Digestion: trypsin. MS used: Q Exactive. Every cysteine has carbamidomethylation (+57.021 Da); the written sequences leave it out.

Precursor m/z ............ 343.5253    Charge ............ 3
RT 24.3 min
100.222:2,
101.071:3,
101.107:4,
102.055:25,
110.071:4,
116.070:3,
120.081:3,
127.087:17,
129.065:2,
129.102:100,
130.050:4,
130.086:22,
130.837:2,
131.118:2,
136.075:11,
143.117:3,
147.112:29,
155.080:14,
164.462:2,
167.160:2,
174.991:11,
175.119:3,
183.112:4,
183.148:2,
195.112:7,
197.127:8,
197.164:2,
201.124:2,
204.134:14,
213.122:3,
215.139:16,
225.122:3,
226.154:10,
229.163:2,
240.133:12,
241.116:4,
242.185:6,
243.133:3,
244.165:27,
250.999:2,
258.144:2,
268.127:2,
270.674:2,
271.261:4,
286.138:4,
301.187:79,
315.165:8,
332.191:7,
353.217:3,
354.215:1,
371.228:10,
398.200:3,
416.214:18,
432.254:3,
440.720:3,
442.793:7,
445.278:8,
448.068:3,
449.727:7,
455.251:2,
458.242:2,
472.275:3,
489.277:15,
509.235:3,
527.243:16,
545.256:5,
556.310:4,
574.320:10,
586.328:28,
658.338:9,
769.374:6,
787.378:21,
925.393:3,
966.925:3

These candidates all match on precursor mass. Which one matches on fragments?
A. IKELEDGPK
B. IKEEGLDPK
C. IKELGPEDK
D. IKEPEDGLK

A, sequence IKELEDGPK. Count the b and y ions that match: 10 for A, 8 for B, 7 for C and 7 for D.

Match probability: 99%
Peak identities: 101.107 = immonium K; 102.055 = immonium E; 129.102 = y1-H2O; 130.086 = y1-NH3; 147.112 = y1; 226.154 = y2-H2O; 242.185 = b2; 244.165 = y2; 301.187 = y3; 353.217 = b3-H2O; 371.228 = b3; 398.200 = y4-H2O; 416.214 = y4; 449.727 = y8-NH3 2+; 458.242 = y8 2+; 527.243 = y5-H2O; 545.256 = y5; 658.338 = y6; 769.374 = y7-H2O; 787.378 = y7